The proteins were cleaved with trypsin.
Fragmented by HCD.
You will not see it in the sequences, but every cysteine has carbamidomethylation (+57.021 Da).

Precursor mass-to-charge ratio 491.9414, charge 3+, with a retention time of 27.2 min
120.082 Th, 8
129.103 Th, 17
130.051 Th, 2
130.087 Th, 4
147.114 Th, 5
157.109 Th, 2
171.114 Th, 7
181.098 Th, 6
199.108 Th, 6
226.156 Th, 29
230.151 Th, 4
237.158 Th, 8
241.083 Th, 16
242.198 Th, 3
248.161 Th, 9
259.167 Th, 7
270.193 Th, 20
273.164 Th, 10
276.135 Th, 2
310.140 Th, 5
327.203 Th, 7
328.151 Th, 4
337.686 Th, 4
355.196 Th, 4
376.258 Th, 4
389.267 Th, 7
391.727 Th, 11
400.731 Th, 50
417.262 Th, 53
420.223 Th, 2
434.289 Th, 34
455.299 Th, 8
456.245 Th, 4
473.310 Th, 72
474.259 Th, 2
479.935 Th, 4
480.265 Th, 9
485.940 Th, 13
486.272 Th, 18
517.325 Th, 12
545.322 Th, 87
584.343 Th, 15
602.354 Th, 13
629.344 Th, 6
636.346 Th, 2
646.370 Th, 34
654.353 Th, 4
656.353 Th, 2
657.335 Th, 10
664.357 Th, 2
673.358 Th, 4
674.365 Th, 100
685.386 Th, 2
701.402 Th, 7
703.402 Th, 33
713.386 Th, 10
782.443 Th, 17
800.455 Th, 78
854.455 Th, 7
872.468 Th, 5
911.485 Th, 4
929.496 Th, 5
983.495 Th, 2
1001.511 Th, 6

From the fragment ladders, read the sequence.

From precursor m/z 491.9414 and charge 3+, the neutral mass comes to 1472.802 Da.

y series, read from the C-terminus, starting from water plus a proton (19.018):
y1 147.114: +128.096 = K
y2 248.161: +101.047 = T
y3 376.258: +128.097 = K
y4 473.310: +97.052 = P
y5 602.354: +129.044 = E
y6 703.402: +101.048 = T
y7 800.455: +97.053 = P
y8 929.496: +129.041 = E
MH+ exceeds the last y ion by 544.31, corresponding to a gap, left open

In the b series, reading runs from the N-terminus and begins at a proton (1.007):
b2 270.193: +269.186 = a mass that would fit L/I + R
b3 417.262: +147.069 = F
b4 545.322: +128.060 = Q
b5 674.365: +129.043 = E
b7 872.468: +198.103 = a mass that would fit P + T
b8 1001.511: +129.043 = E

These steps get as far as [269.186]FQEPTEPKTK, leaving the gaps open.

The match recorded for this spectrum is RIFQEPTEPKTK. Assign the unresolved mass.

269.186: RI, 269.185 by calculation
The whole peptide comes to 1472.799 Da, against 1472.802 measured.

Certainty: 99%
Assignments: {"F immonium": 120.082, "y1-H2O": 129.103, "y1-NH3": 130.087, "y1": 147.114, "int. PT-CO": 171.114, "int. PT-H2O": 181.098, "int. PT": 199.108, "int. PK": 226.156, "y2-H2O": 230.151, "y4 2+": 237.158, "a2": 242.198, "y2": 248.161, "b2": 270.193, "b4 2+": 273.164, "int. FQ": 276.135, "int. EPT-H2O": 310.140, "int. PKT": 327.203, "int. EPT": 328.151, "b5 2+": 337.686, "int. EPK": 355.196, "y3": 376.258, "a3": 389.267, "y7-H2O 2+": 391.727, "y7 2+": 400.731, "b3": 417.262, "y4-H2O": 455.299, "y8-H2O 2+": 456.245, "y4": 473.310, "precursor-H2O 3+": 485.940, "precursor-H2O 3+ M+1": 486.272, "a4": 517.325, "b4": 545.322, "y5-H2O": 584.343, "y5": 602.354, "a5": 646.370, "int. PTEPKT": 654.353, "b5-H2O": 656.353, "b5-NH3": 657.335, "b11 2+": 664.357, "b5": 674.365, "y6-H2O": 685.386, "y6": 703.402, "y7-H2O": 782.443, "y7": 800.455, "b7-H2O": 854.455, "b7": 872.468, "y8-H2O": 911.485, "y8": 929.496, "b8-H2O": 983.495, "b8": 1001.511}